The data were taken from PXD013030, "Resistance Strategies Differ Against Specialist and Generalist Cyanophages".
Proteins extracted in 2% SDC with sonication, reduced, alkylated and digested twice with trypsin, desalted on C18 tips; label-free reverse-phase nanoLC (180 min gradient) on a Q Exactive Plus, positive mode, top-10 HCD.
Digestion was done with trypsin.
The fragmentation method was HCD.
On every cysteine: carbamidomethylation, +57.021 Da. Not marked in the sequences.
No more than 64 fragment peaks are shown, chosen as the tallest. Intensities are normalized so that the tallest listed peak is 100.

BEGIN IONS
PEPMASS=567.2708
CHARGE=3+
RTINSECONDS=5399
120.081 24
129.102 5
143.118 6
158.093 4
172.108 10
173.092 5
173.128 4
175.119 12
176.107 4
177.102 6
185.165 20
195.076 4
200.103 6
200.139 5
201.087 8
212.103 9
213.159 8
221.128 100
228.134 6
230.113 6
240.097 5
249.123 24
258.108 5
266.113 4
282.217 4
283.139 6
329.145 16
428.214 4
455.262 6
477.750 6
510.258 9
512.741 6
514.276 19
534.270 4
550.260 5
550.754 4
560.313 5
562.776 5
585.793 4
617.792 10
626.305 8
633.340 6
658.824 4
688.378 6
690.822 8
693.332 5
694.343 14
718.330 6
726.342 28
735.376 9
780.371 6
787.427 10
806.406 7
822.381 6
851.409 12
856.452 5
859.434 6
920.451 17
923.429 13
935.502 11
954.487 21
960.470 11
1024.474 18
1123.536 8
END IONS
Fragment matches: 175.119 y1, 693.332 y5, 822.381 y6, 923.429 y7, 1024.474 y8, 512.741 y8++, 1123.536 y9, 626.305 y10++, 690.822 y11++, 726.342 y12++, 249.123 b2, 158.093 y1-NH3, 960.470 y8-CH4SO, 617.792 y10-NH3++, 658.824 y11-CH4SO++, 694.343 y12-CH4SO++, 221.128 a2, 173.092 internal-AE-CO, 200.139 internal-QV-CO, 201.087 internal-AE, 228.134 internal-QV, 230.113 internal-EQ-CO, 240.097 internal-EQ-H2O, 258.108 internal-EQ, 329.145 internal-AEQ, 428.214 internal-AEQV, 120.081 imm(F)
Putative peptide: TFAEQVTTEEM(+15.99)NKR 99%
Mods: oxidation on M11
Bonds covered: 9 of 13
Observed mass: 1698.791 Da
Stretches of unproven order: T1-F2, E10-K13